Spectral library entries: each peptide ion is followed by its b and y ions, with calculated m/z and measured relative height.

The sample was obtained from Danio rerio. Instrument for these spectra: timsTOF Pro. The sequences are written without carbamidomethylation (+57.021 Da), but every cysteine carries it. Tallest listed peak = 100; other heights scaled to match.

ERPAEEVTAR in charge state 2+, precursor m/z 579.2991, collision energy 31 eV
m/z 286.151 (I=100) <b(2)>
m/z 347.204 (I=70) <y(3)>
m/z 383.204 (I=10) <b(3)>
m/z 446.272 (I=31) <y(4)>
m/z 454.241 (I=38) <b(4)>
m/z 575.315 (I=31) <y(5)>
m/z 583.283 (I=43) <b(5)>
m/z 704.357 (I=50) <y(6)>
m/z 712.326 (I=38) <b(6)>
m/z 775.394 (I=53) <y(7)>
m/z 811.394 (I=33) <b(7)>
m/z 872.447 (I=32) <y(8)>
m/z 912.442 (I=22) <b(8)>
m/z 983.479 (I=47) <b(9)>

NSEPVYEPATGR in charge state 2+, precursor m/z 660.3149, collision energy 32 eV
m/z 202.082 (I=20) <b(2)>
m/z 331.125 (I=62) <b(3)>
m/z 333.188 (I=18) <y(3)>
m/z 404.225 (I=49) <y(4)>
m/z 428.178 (I=14) <b(4)>
m/z 501.278 (I=95) <y(5)>
m/z 527.246 (I=19) <b(5)>
m/z 630.321 (I=52) <y(6)>
m/z 690.309 (I=13) <b(6)>
m/z 793.384 (I=100) <y(7)>
m/z 892.452 (I=12) <y(8)>
m/z 987.442 (I=14) <b(9)>
m/z 989.505 (I=56) <y(9)>
m/z 1118.548 (I=14) <y(10)>

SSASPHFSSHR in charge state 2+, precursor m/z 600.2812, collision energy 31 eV
m/z 246.108 (I=41) <b(3)>
m/z 312.178 (I=28) <y(2)>
m/z 333.140 (I=32) <b(4)>
m/z 399.210 (I=56) <y(3)>
m/z 430.193 (I=29) <b(5)>
m/z 486.242 (I=44) <y(4)>
m/z 567.252 (I=17) <b(6)>
m/z 633.310 (I=100) <y(5)>
m/z 714.321 (I=29) <b(7)>
m/z 770.369 (I=28) <y(6)>
m/z 801.353 (I=16) <b(8)>
m/z 867.422 (I=24) <y(7)>
m/z 888.385 (I=14) <b(9)>
m/z 954.454 (I=14) <y(8)>
m/z 1025.443 (I=14) <b(10)>
m/z 1025.491 (I=23) <y(9)>

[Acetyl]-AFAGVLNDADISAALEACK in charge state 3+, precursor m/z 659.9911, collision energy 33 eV
m/z 261.123 (I=40) <b(2)>
m/z 307.143 (I=18) <y(2)>
m/z 332.160 (I=43) <b(3)>
m/z 346.176 (I=14) <y(6)^2>
m/z 378.181 (I=32) <y(3)>
m/z 381.694 (I=11) <y(7)^2>
m/z 389.182 (I=44) <b(4)>
m/z 481.752 (I=18) <y(9)^2>
m/z 488.250 (I=28) <b(5)>
m/z 507.223 (I=34) <y(4)>
m/z 539.266 (I=6) <y(10)^2>
m/z 601.334 (I=14) <b(6)>
m/z 620.307 (I=52) <y(5)>
m/z 632.298 (I=8) <y(12)^2>
m/z 691.344 (I=56) <y(6)>
m/z 745.861 (I=6) <y(14)^2>
m/z 762.381 (I=19) <y(7)>
m/z 830.404 (I=14) <b(8)>
m/z 849.413 (I=100) <y(8)>
m/z 859.425 (I=15) <y(17)^2>
m/z 901.441 (I=11) <b(9)>
m/z 962.498 (I=14) <y(9)>
m/z 1077.525 (I=7) <y(10)>
m/z 1148.562 (I=7) <y(11)>
m/z 1377.631 (I=3) <y(13)>

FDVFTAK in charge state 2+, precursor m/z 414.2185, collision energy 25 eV
m/z 218.150 (I=35) <y(2)>
m/z 263.103 (I=40) <b(2)>
m/z 319.198 (I=100) <y(3)>
m/z 362.171 (I=32) <b(3)>
m/z 466.266 (I=40) <y(4)>
m/z 509.239 (I=26) <b(4)>
m/z 565.334 (I=49) <y(5)>
m/z 680.361 (I=65) <y(6)>

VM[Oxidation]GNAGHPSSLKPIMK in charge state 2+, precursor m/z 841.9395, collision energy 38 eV
m/z 418.175 (I=31) <b(4)>
m/z 488.290 (I=92) <y(4)>
m/z 546.234 (I=100) <b(6)>
m/z 616.385 (I=67) <y(5)>
m/z 683.293 (I=94) <b(7)>
m/z 729.469 (I=59) <y(6)>
m/z 816.501 (I=53) <y(7)>
m/z 1000.586 (I=34) <y(9)>
m/z 1067.494 (I=19) <b(11)>
m/z 1194.666 (I=42) <y(11)>
m/z 1195.589 (I=19) <b(12)>
m/z 1265.703 (I=77) <y(12)>